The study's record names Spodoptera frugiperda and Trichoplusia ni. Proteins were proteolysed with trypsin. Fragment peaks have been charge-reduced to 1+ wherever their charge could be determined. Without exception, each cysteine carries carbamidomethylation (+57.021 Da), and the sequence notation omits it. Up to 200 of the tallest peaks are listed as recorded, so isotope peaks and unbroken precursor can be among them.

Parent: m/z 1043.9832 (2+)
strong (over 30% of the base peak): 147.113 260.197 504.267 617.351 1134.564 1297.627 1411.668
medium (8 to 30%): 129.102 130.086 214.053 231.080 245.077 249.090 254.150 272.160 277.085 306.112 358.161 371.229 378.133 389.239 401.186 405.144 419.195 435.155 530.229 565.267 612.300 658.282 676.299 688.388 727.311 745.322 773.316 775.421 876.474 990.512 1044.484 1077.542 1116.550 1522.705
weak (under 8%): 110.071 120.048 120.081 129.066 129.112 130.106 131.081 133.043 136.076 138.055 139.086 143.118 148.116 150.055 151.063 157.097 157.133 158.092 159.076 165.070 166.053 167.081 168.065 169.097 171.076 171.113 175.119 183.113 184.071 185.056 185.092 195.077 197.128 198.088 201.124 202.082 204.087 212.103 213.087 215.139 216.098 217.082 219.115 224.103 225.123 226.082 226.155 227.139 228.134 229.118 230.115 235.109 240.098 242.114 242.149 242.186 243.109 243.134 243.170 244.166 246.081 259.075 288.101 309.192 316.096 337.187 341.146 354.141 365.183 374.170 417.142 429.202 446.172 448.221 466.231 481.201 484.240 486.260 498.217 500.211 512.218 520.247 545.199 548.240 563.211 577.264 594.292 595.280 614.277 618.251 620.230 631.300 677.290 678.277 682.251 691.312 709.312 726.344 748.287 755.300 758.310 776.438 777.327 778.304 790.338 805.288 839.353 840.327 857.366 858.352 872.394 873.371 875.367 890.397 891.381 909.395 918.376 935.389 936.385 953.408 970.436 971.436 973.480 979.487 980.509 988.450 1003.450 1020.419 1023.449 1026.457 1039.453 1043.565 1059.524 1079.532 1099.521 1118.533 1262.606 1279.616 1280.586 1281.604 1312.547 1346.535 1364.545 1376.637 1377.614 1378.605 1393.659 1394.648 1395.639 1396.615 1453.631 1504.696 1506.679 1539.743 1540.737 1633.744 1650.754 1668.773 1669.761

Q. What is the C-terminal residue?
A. Lysine, symbol K.

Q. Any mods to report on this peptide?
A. Reportable modification: yes; oxidation on M4.

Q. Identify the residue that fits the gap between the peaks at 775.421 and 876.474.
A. Delta = 101.053; match: threonine (T) (residue mass 101.048).

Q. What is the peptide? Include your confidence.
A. {"LGTM[Oxidation]EQNYGSNTSAIDELK": 0.99}

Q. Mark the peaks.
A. 147.113 y1, 260.197 y2, 389.239 y3, 504.267 y4, 617.351 y5, 688.388 y6, 775.421 y7, 876.474 y8, 990.512 y9, 1077.542 y10, 1134.564 y11, 1297.627 y12, 1411.668 y13, 1539.743 y14, 1668.773 y15, 171.113 b2, 272.160 b3, 419.195 b4, 548.240 b5, 676.299 b6, 790.338 b7, 953.408 b8, 1312.547 b12, 129.102 y1-H2O, 130.086 y1-NH3, 242.186 y2-H2O, 243.170 y2-NH3, 371.229 y3-H2O, 486.260 y4-H2O, 973.480 y9-NH3, 1059.524 y10-H2O, 1116.550 y11-H2O, 1279.616 y12-H2O, 1393.659 y13-H2O, 1394.648 y13-NH3, 1522.705 y14-NH3, 1650.754 y15-H2O, 254.150 b3-H2O, 401.186 b4-H2O, 484.240 b5-CH4SO, 530.229 b5-H2O, 612.300 b6-CH4SO, 658.282 b6-H2O, 726.344 b7-CH4SO, 773.316 b7-NH3, 935.389 b8-H2O, 936.385 b8-NH3, 143.118 a2, 244.166 a3, 520.247 a5, 131.081 int. GT-CO, 159.076 int. GT, 184.071 int. SN-H2O, 198.088 int. NT-H2O, 201.124 int. ID-CO, 202.082 int. SN, 215.139 int. EL-CO, 216.098 int. NT, 217.082 int. DE-CO, 225.123 int. EL-H2O, 229.118 int. ID, 231.080 int. TM[Oxidation]-H2O, 243.109 int. QN, 243.134 int. EL, 245.077 int. DE, 249.090 int. TM[Oxidation], 259.075 int. M[Oxidation]E-H2O, 277.085 int. M[Oxidation]E, 288.101 int. GTM[Oxidation]-H2O, 306.112 int. GTM[Oxidation], 358.161 int. IDE, 374.170 int. NTSA, 378.133 int. TM[Oxidation]E, 405.144 int. M[Oxidation]EQ, 435.155 int. GTM[Oxidation]E, 136.076 Y immonium, 130.106 y1-H2O iso1, 148.116 y1 iso1, 246.081 int. DE iso1, 1540.737 y14 iso1

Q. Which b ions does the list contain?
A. b2, b3, b4, b5, b6, b7, b8 and b12.